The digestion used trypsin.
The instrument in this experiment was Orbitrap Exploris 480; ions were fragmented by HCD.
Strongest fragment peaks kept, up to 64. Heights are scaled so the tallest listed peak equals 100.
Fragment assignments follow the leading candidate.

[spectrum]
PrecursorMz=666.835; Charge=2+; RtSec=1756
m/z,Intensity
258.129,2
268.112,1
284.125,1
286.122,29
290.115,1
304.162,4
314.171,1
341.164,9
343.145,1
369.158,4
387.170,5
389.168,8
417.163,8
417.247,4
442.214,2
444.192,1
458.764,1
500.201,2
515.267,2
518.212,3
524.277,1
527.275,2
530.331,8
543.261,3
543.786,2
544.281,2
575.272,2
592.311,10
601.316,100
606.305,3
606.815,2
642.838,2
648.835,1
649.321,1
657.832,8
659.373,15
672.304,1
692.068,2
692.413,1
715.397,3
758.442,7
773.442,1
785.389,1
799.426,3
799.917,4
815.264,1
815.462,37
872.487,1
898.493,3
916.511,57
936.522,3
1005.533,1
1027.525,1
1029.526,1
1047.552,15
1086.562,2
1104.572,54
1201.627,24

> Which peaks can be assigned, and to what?
601.316 is y11++, 916.511 is y8, 1104.572 is y10, 815.462 is y7, 286.122 is b3, 1201.627 is y11, 659.373 is y5, 1047.552 is y9, 592.311 is y11-H2O++, 389.168 is a4, 530.331 is y4, 657.832 is prec-H2O++, 417.163 is b4, 758.442 is y6, 387.170 is internal PGMT, 304.162 is y2, 417.247 is y3, 898.493 is y8-H2O, 518.212 is b5, 543.261 is internal PGMTGV, 1086.562 is y10-H2O, 500.201 is b5-H2O, 543.786 is y10-H2O++, 544.281 is y10-NH3++, 258.129 is a3, 444.192 is internal PGMTG, 268.112 is b3-H2O, 458.764 is y8++, 524.277 is y9++, 290.115 is internal GMT

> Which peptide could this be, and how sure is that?
#1 MPGMTGVELLER [firm]